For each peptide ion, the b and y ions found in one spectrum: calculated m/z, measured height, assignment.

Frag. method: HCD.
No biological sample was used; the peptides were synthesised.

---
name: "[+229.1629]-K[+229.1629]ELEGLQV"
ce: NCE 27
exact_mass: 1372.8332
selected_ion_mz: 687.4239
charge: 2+
x: [1128.703,1015.619,958.597,829.555,716.471,658.377,628.884,587.428,564.855,508.313,479.802,359.229,246.145]
intensity: [0.08,0.02,0.02,0.02,0.02,0.01,1.00,0.02,0.33,0.07,0.19,0.01,0.09]
label: ["b6","b5","b4","b3","b2","y6","b7^2","b1","b6^2","b5^2","b4^2","y3","y2"]

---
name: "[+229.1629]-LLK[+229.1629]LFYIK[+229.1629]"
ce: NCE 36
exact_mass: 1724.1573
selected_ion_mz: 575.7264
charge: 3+
x: [912.576,799.492,691.962,675.452,652.423,635.420,618.910,537.378,489.360,463.844,456.338,407.302,376.276,343.254]
intensity: [0.37,0.74,0.60,0.40,0.82,0.33,0.79,1.00,0.58,0.67,0.30,0.70,0.80,0.52]
label: ["y5","y4","y7^2","b7^2","y3","y6^2","b6^2","b5^2","y2","b4^2","b2","b3^2","y1","b1"]

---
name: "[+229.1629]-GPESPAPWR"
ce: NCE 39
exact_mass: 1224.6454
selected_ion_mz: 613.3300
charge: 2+
x: [939.468,865.462,842.416,768.409,713.373,697.372,626.341,600.319,529.288,513.287,470.238,458.251,384.244,361.198,287.192,175.119]
intensity: [0.19,0.02,0.05,1.00,0.52,0.08,0.27,0.58,0.03,0.47,0.02,0.22,0.03,0.03,0.40,0.75]
label: ["y8","b7","y7","b6","y6","b5","y5","b4","y4","b3","y8^2","y3","b2","y2","b1","y1"]

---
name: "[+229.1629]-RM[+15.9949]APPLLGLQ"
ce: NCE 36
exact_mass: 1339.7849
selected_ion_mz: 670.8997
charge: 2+
x: [1194.723,1081.639,1024.617,911.533,808.493,737.456,701.397,640.403,604.344,597.865,541.323,533.307,512.812,456.270,430.266,399.728,386.271,317.182,260.160,147.076]
intensity: [0.04,0.23,0.08,0.18,0.01,0.23,0.01,0.06,0.13,0.16,0.91,0.04,0.30,0.45,0.08,0.25,0.08,0.06,0.25,1.00]
label: ["b9","b8","b7","b6","y8","y7","b4","y6","b3","b9^2","b8^2","b2","b7^2","b6^2","y4","b5^2","b1","y3","y2","y1"]

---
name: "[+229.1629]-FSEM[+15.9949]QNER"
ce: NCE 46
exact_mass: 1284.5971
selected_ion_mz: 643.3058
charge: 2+
x: [982.450,740.349,593.313,546.263,464.271,455.190,418.204,377.239,304.162,175.119]
intensity: [0.06,0.04,0.82,0.21,0.45,0.05,0.10,0.44,0.14,1.00]
label: ["b6","b4","b3","y4","b2","y7^2","y3","b1","y2","y1"]

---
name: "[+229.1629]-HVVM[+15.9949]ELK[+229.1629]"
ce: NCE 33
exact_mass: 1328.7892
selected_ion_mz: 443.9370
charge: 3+
x: [841.444,765.438,712.401,618.402,565.366,489.360,466.298,432.757,421.226,383.223,376.276,367.229,356.704,283.187,245.184,233.652,184.118]
intensity: [0.05,0.12,0.03,0.46,0.46,0.61,0.89,0.02,0.23,0.10,1.00,0.80,0.54,0.31,0.02,0.13,0.04]
label: ["b5","y4","b4","y3","b3","y2","b2","y5^2","b5^2","y4^2","y1","b1","b4^2","b3^2","y2^2","b2^2","b1^2"]

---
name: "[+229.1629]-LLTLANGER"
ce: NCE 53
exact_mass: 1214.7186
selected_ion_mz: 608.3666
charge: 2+
x: [873.479,760.395,741.507,670.470,659.347,557.386,546.263,475.226,456.338,361.183,343.254,304.162,175.119]
intensity: [0.01,0.02,0.04,0.09,0.03,0.52,0.06,0.04,0.59,0.09,1.00,0.06,0.92]
label: ["y8","y7","b5","b4","y6","b3","y5","y4","b2","y3","b1","y2","y1"]

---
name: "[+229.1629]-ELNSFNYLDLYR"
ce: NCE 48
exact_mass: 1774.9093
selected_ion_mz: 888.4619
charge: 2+
x: [1097.547,934.483,842.441,820.440,679.377,673.372,586.340,566.293,472.297,451.266,359.213,338.182,175.119]
intensity: [0.01,0.16,0.01,0.11,0.02,0.42,0.50,0.03,0.49,0.40,1.00,0.14,0.88]
label: ["b7","b6","y6","b5","y5","b4","b3","y4","b2","y3","b1","y2","y1"]

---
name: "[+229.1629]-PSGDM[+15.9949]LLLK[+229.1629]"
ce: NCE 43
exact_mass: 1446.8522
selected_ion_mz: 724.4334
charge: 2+
x: [1072.591,959.507,846.423,733.339,715.528,602.444,586.303,489.360,489.299,471.276,414.255,376.276,327.223]
intensity: [0.02,0.02,0.04,0.04,0.14,0.28,0.90,0.47,0.05,0.12,0.20,1.00,0.03]
label: ["b8","b7","b6","b5","y4","y3","b4","y2","y6^2","b3","b2","y1","b1"]